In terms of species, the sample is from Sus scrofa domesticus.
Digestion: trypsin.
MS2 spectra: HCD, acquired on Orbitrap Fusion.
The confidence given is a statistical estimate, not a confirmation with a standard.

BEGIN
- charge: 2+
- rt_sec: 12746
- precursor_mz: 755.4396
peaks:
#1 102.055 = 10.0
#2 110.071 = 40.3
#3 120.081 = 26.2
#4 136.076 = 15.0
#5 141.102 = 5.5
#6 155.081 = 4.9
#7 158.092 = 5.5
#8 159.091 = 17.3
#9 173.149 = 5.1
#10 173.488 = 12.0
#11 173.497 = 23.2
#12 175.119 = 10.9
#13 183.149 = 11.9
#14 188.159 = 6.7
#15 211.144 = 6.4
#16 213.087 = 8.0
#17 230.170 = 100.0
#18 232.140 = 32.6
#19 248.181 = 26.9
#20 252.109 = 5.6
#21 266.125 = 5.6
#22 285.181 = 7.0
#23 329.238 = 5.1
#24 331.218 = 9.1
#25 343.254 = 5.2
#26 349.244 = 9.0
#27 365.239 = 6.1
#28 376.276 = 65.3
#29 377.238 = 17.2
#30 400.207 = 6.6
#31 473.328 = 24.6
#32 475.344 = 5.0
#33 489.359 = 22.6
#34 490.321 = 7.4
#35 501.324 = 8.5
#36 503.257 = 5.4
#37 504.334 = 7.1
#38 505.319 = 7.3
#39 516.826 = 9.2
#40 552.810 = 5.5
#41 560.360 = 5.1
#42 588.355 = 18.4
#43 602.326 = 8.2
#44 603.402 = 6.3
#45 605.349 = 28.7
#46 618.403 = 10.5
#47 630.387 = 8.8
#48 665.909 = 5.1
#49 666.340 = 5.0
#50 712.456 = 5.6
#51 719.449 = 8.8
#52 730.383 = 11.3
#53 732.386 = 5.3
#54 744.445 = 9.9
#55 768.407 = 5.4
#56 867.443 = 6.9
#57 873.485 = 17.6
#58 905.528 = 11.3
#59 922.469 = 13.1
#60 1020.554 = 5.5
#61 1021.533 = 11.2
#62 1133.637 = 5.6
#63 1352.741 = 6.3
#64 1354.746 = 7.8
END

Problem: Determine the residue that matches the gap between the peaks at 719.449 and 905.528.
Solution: Gap of 186.079 observed, consistent with residue mass 186.079 for tryptophan (W).

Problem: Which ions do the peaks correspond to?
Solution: imm(E) at 102.055, imm(F) at 120.081, imm(W) at 159.091, intact tag at 230.170, a1 at 349.244, y1 at 376.276, b1 at 377.238, y2 at 489.359, b2 at 490.321, b3 at 605.349, y3 at 618.403, y4 at 719.449, y5 at 905.528, y6 at 1020.554, y7 at 1133.637

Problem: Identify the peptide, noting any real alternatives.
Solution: (+229.16)-FLDWTELK(+229.16)
Estimated probability: 99%

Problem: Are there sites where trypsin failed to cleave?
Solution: Zero missed sites.